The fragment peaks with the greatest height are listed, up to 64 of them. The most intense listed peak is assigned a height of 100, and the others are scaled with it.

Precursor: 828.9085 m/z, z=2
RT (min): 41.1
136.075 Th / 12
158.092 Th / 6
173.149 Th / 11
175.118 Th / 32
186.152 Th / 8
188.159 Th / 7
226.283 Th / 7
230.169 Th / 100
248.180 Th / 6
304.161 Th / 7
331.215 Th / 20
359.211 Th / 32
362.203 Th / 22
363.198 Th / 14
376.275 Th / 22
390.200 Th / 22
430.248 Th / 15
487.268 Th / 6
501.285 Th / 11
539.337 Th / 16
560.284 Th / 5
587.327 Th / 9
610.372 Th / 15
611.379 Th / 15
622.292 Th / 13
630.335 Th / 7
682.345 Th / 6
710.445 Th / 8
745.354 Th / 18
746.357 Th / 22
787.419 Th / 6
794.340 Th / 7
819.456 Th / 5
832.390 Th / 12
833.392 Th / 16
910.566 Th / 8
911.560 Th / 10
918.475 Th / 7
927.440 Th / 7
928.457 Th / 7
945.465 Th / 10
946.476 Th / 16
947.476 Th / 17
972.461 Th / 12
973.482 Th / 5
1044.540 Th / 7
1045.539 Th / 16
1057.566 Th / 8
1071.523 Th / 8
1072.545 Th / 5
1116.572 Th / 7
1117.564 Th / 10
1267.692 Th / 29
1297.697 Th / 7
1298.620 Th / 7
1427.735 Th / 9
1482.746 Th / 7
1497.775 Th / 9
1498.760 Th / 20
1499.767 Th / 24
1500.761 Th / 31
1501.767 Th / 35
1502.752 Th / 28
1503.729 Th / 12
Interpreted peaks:
ion	m/z
y1	175.118
y2	304.161
b1	359.211
b3	560.284
b6	927.440
y1-NH3	158.092
a1	331.215
imm Y	136.075
tag ion	230.169
Sequences that fit:
1. [TMT6plex]-ESNYFGLSPEER, very likely, 90%
Molecular formula: C70[13C]4H110N17[15N]O25
Theoretical neutral mass: 1655.7994 Da
Bonds covered: 5 of 11
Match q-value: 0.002
Source protein: OTU domain-containing protein 4 (OTUD4, Q01804)
Organism: Homo sapiens
Neutral mass: 1655.802 Da

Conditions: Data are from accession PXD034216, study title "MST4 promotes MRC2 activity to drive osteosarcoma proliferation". Sample source (organism): Homo sapiens. Experimental condition: strain: SaOS-2; material: osteosarcoma cells; tmt mix: MST4 overexpression and empty vector control, three replicates each. Protease: trypsin. Tandem mass spectra were obtained on Orbitrap Fusion by means of HCD fragmentation.